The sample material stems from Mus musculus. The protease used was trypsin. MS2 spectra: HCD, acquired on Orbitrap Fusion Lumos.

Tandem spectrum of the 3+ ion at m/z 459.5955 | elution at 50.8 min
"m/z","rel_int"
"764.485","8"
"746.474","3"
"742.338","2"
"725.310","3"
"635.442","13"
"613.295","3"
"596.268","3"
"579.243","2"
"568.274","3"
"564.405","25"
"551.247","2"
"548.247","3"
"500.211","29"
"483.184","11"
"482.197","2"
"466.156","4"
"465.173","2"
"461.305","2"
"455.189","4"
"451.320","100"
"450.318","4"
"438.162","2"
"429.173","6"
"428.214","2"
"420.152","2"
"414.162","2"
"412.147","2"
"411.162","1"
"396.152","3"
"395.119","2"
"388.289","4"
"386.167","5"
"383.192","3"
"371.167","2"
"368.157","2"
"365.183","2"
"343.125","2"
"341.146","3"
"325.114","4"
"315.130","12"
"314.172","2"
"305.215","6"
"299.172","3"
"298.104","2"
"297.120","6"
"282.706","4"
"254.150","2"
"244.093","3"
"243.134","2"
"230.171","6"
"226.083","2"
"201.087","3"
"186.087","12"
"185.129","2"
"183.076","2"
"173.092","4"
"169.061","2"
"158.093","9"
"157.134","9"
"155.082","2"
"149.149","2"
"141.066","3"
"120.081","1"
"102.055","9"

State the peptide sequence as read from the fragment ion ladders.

The precursor is at m/z 459.5955, its charge is 3+, and its neutral mass is 1375.765 Da.

In the y series, reading runs from the C-terminus and begins at water plus a proton (19.018):
y1 451.320: +432.302 = K(+304.21)
y2 564.405: +113.085 = L/I
y3 635.442: +71.037 = A
y4 764.485: +129.043 = E
The whole peptide (MH+) lies 612.29 above the last y ion, matching residues left unassigned

b series, read from the N-terminus, beginning at a proton (1.007):
b2 186.087: +185.080 = a gap that could be A + N, or G + Q
b3 315.130: +129.043 = E
b4 429.173: +114.043 = N
b5 500.211: +71.038 = A
b6 613.295: +113.084 = L/I
b7 742.338: +129.043 = E
Remaining mass between the last b ion and MH+ - H2O: 616.42 = residues left unassigned

Combined: <185.080>ENALEALK[TMTpro]. These steps give only the mass of each gap. Any L could be I.

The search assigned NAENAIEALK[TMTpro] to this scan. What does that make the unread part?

Gap 185.080 -> NA (185.080)
Total: 1375.763 Da calculated, 1375.765 Da from the precursor.

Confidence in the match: almost certain
What each peak is: 102.055 Imm-E, 157.134 internal AI-CO, 158.093 a2, 169.061 b2-NH3, 173.092 internal AE-CO, 183.076 internal AE-H2O, 185.129 internal AI, 186.087 b2, 201.087 internal AE, 226.083 internal EN-H2O, 243.134 internal IE, 244.093 internal EN, 282.706 y2++, 297.120 b3-H2O, 298.104 b3-NH3, 299.172 internal NAI, 305.215 whole tag, 314.172 internal AIE, 315.130 b3, 386.167 internal AENA, 411.162 b4-H2O, 412.147 b4-NH3, 428.214 internal ENAI, 429.173 b4, 451.320 y1, 482.197 b5-H2O, 483.184 b5-NH3, 500.211 b5, 564.405 y2, 596.268 b6-NH3, 613.295 b6, 635.442 y3, 725.310 b7-NH3, 742.338 b7, 746.474 y4-H2O, 764.485 y4